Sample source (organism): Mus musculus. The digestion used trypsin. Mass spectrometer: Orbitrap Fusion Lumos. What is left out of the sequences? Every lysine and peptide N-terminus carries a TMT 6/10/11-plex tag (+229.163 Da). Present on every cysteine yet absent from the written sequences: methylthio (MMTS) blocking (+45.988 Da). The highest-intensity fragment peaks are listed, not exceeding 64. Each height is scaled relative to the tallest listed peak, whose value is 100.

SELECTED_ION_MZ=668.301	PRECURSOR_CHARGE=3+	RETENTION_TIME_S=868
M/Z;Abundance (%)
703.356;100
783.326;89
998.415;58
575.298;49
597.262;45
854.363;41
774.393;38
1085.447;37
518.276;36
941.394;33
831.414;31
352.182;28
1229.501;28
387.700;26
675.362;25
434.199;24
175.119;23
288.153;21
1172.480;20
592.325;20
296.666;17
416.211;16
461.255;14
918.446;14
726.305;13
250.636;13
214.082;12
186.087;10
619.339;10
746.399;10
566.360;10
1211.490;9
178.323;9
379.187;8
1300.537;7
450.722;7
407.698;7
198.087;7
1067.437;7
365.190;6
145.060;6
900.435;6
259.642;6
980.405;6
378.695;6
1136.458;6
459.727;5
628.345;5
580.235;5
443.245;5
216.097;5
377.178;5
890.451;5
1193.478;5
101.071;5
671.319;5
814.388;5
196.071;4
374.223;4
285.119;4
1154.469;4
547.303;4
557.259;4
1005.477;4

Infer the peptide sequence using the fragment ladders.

The precursor, m/z 668.301 with charge state 3+, has neutral mass 2001.881 Da.

y ladder, starting at 19.018 for water plus a proton, read from the C-terminus:
y1 175.119: +156.101 = R
y3 377.178: +202.059 = a mass that would fit A + M, or D + S
y4 434.199: +57.021 = G
y5 597.262: +163.063 = Y
y6 726.305: +129.043 = possibly E
y7 783.326: +57.021 = G
y8 854.363: +71.037 = A
y9 941.394: +87.031 = S
y10 998.415: +57.021 = G
y11 1085.447: +87.032 = S
y12 1172.480: +87.033 = S
y13 1229.501: +57.021 = G
y14 1300.537: +71.036 = A
Last y ion to MH+: 702.35 = a stretch of undetermined residues

Stepping through the b ions from the N-terminus, beginning from a proton (1.007):
b2 374.223: +373.216 = a mass that would fit G + S, after taking off the terminal +229.16
b3 461.255: +87.032 = S
b4 518.276: +57.021 = G
b5 575.298: +57.022 = G
b6 703.356: +128.058 = Q
b7 774.393: +71.037 = A
b8 831.414: +57.021 = G
b9 918.446: +87.032 = S
b10 1005.477: +87.031 = S

So far the sequence reads {373.216}SGGQAGSSGSAG{129.043}YG{202.059}R, with masses in place of the unread parts.

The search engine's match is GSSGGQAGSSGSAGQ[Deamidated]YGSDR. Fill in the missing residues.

Gap 373.216 -> [TMT6plex]-GS (373.216)
Gap 129.043 -> Q[Deamidated] (129.043)
Gap 202.059 -> SD (202.059)
The peptide's calculated mass is 2001.883 Da.

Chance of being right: 0.99
Interpreted peaks:
imm Q 101.071
internal-SG 145.060
y1 175.119
internal-GQ 186.087
internal-AGS-H2O 198.087
internal-AGS 216.097
b2 374.223
y3 377.178
y4 434.199
b3-H2O 443.245
b3 461.255
b4 518.276
a5 547.303
b5 575.298
y5-NH3 580.235
y5 597.262
a6 675.362
b6 703.356
y6 726.305
a7 746.399
b7 774.393
y7 783.326
b8-NH3 814.388
b8 831.414
y8 854.363
a9 890.451
b9-H2O 900.435
b9 918.446
y9 941.394
y10-H2O 980.405
y10 998.415
b10 1005.477
y11-H2O 1067.437
y11 1085.447
y12-H2O 1154.469
y12 1172.480
y13-H2O 1211.490
y13 1229.501
y14 1300.537